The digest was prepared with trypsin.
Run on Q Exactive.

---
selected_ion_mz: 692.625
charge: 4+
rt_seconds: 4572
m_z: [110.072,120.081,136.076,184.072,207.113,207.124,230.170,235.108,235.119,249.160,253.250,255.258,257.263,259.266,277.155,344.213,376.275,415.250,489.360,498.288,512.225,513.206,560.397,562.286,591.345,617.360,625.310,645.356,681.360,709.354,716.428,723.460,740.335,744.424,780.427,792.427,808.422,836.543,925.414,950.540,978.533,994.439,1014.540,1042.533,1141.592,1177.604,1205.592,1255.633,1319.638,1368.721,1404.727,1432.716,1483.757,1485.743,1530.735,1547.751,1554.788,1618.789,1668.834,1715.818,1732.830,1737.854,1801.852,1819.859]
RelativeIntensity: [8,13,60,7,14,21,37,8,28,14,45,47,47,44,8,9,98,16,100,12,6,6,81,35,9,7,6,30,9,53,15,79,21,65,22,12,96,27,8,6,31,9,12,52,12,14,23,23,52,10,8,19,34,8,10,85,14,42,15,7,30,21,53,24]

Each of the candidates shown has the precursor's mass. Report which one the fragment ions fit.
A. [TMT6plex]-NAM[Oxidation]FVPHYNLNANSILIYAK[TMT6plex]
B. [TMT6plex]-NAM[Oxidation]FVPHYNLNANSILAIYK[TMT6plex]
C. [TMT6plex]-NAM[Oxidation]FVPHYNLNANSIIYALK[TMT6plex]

C: [TMT6plex]-NAM[Oxidation]FVPHYNLNANSIIYALK[TMT6plex]. The counts of b and y ions that match are 12 for A, 12 for B and 14 for C.

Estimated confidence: 90%
Annotation:
m/z 489.360: y2
m/z 376.275: y1
m/z 808.422: b5
m/z 560.397: y3
m/z 723.460: y4
m/z 744.424: b5-CH4SO
m/z 136.076: imm(Y)
m/z 709.354: b4
m/z 1801.852: b14-NH3
m/z 1319.638: b9
m/z 1042.533: b7
m/z 230.170: cleaved tag
m/z 562.286: b3
m/z 978.533: b7-CH4SO
m/z 645.356: b4-CH4SO
m/z 235.119: internal-PH
m/z 836.543: y5
m/z 1255.633: b9-CH4SO
m/z 1205.592: b8
m/z 780.427: a5
m/z 207.124: internal-PH-CO
m/z 1432.716: b10
m/z 415.250: b2
m/z 716.428: y11-NH3^2
m/z 207.113: internal-YA-CO
m/z 249.160: internal-IY-CO
m/z 1177.604: a8
m/z 120.081: imm(F)
m/z 1014.540: a7
m/z 1141.592: b8-CH4SO
m/z 498.288: b3-CH4SO
m/z 1368.721: b10-CH4SO
m/z 344.213: b1
m/z 681.360: a4
m/z 1404.727: a10
m/z 277.155: internal-IY
m/z 110.072: imm(H)
m/z 235.108: internal-YA
m/z 512.225: internal-PHYN
m/z 625.310: internal-PHYNL